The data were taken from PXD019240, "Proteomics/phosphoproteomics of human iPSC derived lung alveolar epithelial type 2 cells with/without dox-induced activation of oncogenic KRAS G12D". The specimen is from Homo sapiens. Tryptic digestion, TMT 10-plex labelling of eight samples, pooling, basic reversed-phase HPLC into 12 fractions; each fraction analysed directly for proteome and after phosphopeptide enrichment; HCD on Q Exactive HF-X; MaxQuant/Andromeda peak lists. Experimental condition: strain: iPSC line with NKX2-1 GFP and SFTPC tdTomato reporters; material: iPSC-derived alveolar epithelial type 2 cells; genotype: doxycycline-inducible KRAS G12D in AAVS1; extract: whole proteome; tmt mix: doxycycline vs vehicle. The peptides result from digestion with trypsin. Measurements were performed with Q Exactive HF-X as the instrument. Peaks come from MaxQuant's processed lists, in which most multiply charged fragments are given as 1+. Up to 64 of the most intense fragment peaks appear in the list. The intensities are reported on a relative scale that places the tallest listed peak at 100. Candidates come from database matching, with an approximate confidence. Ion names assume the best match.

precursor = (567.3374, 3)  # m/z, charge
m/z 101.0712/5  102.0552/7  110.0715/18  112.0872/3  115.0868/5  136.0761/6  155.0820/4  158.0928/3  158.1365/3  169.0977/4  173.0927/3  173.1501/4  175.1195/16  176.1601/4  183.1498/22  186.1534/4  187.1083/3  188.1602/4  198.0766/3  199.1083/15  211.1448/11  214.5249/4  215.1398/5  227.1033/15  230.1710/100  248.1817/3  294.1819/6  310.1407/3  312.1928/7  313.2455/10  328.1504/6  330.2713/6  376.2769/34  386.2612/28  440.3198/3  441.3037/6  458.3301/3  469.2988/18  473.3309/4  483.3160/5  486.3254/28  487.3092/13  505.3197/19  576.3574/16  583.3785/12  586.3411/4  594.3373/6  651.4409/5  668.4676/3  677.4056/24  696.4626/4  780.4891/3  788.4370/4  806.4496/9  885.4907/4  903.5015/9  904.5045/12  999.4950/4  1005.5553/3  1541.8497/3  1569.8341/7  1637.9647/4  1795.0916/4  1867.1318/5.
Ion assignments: intact tag 230.1710; y1 376.2769; b2 486.3254; y4 677.4056; y2 505.3197; b2-NH3 469.2988; y3 576.3574; y2-H2O 487.3092; b3 583.3785; y6 903.5015; y5 806.4496; int(PIT) 312.1928; imm(E) 102.0552; int(TPE) 328.1504; int(PIT-H2O) 294.1819; a1 101.0712; y5-H2O 788.4370; b4 696.4626; y6-H2O 885.4907; a2 458.3301; int(TPE-H2O) 310.1407; b5-NH3 780.4891; a4 668.4676
Best candidate: QK(+229.16)PITPETAEK(+229.16)
Posterior probability: 0.99
Mods: a TMT 6/10/11-plex tag on K2 and a TMT 6/10/11-plex tag on K11
Theoretical neutral mass: 1698.9922 Da
Precursor mass error: -1.1 ppm
Intensity explained: 55%
Cleavages seen: 9 of 10
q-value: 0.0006
Taxon: Homo sapiens
Measured neutral mass: 1698.990 Da